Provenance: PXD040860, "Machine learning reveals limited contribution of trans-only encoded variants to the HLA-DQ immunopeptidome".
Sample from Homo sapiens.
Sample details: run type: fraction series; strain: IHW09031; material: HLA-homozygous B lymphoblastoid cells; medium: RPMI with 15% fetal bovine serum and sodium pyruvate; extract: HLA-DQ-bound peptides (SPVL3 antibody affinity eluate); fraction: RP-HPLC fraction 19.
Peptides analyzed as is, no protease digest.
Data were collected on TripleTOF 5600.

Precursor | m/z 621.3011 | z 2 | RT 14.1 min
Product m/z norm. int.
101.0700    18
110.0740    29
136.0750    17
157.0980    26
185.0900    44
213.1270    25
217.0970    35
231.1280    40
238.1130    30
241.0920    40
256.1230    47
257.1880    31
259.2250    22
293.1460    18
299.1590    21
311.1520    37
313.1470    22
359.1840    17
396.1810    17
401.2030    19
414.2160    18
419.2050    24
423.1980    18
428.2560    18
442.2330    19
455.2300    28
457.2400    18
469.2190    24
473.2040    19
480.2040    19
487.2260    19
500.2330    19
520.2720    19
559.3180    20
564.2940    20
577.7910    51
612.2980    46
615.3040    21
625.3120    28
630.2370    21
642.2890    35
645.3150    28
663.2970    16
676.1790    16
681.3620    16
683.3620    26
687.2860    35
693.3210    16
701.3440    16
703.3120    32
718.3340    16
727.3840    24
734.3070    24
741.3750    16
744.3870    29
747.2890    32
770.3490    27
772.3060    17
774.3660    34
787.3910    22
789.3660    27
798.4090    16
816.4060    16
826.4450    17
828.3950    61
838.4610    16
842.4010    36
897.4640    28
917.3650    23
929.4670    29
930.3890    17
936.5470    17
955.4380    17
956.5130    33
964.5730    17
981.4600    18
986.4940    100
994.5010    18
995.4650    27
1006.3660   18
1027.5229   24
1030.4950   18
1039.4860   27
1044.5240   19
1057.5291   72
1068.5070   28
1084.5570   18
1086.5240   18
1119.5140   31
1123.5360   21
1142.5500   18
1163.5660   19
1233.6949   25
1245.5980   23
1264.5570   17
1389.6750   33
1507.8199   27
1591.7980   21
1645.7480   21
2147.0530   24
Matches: {"SPAGTSVQNMLH": 0.99}
Mods: none
Chemical formula: C51H84N16O18S
Precursor mass error: +0.5 ppm
Cleavages seen: 9 of 11
Protein match: Lysosomal acid lipase/cholesteryl ester hydrolase (LIPA, P38571)
Protein positions: 284-295
Protein's organism: Homo sapiens
Precursor neutral mass: 1240.588 Da
Stretches of unproven order: Q8-N9, M10-L11
Peak identities: 101.0700: imm(Q) | 110.0740: imm(H) | 157.0980: a2 | 185.0900: b2 | 238.1130: b3-H2O | 256.1230: b3 | 313.1470: b4 | 396.1810: b5-H2O | 487.2260: internal QNML | 520.2720: y10-H2O++ | 577.7910: y11++ | 612.2980: precursor-H2O++ | 642.2890: y5 | 741.3750: y6 | 828.3950: y7 | 842.4010: b9 | 929.4670: y8 | 955.4380: b10-H2O | 986.4940: y9 | 1039.4860: y10-H2O | 1057.5291: y10 | 1068.5070: b11-H2O | 1086.5240: b11